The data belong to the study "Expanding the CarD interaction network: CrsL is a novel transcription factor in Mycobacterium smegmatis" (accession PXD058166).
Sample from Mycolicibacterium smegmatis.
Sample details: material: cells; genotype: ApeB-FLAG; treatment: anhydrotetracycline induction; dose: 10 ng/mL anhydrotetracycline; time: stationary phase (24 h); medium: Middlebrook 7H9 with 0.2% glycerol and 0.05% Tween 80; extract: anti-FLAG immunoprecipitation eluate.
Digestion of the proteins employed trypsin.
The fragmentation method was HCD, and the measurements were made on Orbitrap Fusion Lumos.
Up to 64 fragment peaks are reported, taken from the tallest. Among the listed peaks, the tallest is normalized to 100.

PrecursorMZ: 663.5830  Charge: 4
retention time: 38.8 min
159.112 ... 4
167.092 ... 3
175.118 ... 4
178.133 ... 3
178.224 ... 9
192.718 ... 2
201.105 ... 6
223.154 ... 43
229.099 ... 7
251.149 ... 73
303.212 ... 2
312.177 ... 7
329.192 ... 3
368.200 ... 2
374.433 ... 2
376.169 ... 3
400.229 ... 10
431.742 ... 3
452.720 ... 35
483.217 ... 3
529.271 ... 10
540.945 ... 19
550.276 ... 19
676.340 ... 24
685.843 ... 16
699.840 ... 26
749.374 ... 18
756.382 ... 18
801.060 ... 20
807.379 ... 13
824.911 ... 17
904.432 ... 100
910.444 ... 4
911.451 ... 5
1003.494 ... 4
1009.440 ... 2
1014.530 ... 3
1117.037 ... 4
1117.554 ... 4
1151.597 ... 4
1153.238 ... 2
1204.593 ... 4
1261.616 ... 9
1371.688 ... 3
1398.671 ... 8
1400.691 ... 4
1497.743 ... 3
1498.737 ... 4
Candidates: {"HLPANAEVTHLDGVGHVPMFEAPGR": "very high, 99%"}
Intensity explained: 71%
Cleavages seen: 12 of 24
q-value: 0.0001
Protein match: Hydrolase, alpha/beta fold family protein, putative (MSMEG_1655, A0QSZ4)
Location: 235-259
What each peak is: 175.118 is y1 | 329.192 is y3 | 400.229 is y4 | 529.271 is y5 | 676.340 is y6 | 807.379 is y7 | 904.432 is y8 | 452.720 is y8^2 | 1003.494 is y9 | 910.444 is y17^2 | 1117.037 is y21^2 | 801.060 is y23^3 | 251.149 is b2 | 756.382 is b15^2 | 824.911 is b16^2 | 550.276 is b16^3 | 223.154 is a2 | 201.105 is internal-PM-28 | 229.099 is internal-PM | 376.169 is internal-PMF | 483.217 is internal-PANAE